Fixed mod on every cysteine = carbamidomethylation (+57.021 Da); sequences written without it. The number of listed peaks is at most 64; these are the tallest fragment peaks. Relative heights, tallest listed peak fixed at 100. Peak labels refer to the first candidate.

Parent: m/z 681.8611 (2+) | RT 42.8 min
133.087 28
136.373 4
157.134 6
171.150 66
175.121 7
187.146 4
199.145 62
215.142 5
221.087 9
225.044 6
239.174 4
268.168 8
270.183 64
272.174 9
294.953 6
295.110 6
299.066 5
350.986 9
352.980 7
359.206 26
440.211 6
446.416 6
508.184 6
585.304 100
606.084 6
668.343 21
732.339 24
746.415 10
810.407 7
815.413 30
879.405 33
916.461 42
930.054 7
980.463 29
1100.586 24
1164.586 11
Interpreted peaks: 175.12 [y1 +R] | 272.17 [y2 +P] | 359.21 [y3 +S] | 585.30 [y5 +PE] | 732.34 [y6 +M(+15.99)] | 879.41 [y7 +F] | 440.21 [y7++] | 980.46 [y8 +T] | 1164.59 [y10 +AL] | 199.15 [b2 +VV] | 270.18 [b3 +A] | 668.34 [y6-CH4SO] | 815.41 [y7-CH4SO] | 916.46 [y8-CH4SO] | 1100.59 [y10-CH4SO] | 171.15 [a2] | 187.15 [LT-CO internal] | 215.14 [LT internal]
Suggested sequence: VVALTFM(+15.99)PESPR
Posterior probability: 99%
Modified residues: oxidation on M7
Molecular formula: C61H99N15O18S
Monoisotopic mass: 1361.7013 Da
Precursor mass error: +4.6 ppm
Matched intensity: 80%
Cleavages seen: 9 of 11
Measured neutral mass: 1361.708 Da

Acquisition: Sample: Homo sapiens. The data were collected using HCD fragmentation.